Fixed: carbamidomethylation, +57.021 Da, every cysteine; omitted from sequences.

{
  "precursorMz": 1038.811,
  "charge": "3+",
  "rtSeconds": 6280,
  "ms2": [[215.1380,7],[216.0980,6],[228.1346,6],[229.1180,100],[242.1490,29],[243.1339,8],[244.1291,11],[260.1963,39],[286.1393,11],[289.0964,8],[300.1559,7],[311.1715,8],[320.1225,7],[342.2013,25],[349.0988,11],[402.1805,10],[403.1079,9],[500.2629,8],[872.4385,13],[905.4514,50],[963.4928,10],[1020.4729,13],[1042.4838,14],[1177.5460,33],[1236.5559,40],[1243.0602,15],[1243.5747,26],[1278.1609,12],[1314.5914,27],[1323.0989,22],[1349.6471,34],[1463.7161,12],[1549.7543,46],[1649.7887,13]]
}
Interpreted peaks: 260.1963 -> y2 +IK | 905.4514 -> y8 | 1020.4729 -> y9 +D | 1236.5559 -> y11 +TD | 1349.6471 -> y12 +L | 1549.7543 -> y14 +SL | 1177.5460 -> y22^2+ | 1243.0602 -> y23^2+ +M | 1323.0989 -> y24^2+ +C | 229.1180 -> b2 +VE | 342.2013 -> b3 +L | 215.1380 -> internal-LT | 242.1490 -> internal-LQ | 243.1339 -> internal-EL | 289.0964 -> internal-QC | 320.1225 -> internal-DGF | 349.0988 -> internal-CMG | 402.1805 -> internal-LQC | 403.1079 -> internal-DDDG
Best candidate: VELQCMGVDDDGFVSLLTDDGGMREDIK - good, 90%
Formula: C129H208N34O49S3; Monoisotopic mass: 3113.3992 Da; Bond coverage: 11 of 27; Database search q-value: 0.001; Protein: Eukaryotic translation initiation factor 5A (PANT1444_LOCUS20093, A0A6T7TZ18); Position in protein: 89-116; Organism: Phaeocystis antarctica; Measured neutral mass: 3113.411 Da; Residues whose order the peaks leave open: V1-E2, G7-V14, S15-L16, T18-D19, G21-D26, I27-K28

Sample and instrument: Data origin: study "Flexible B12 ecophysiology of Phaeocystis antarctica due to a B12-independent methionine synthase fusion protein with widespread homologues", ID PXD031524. The sample was sourced from Phaeocystis antarctica. Digestion was done with trypsin. Run on Q Exactive.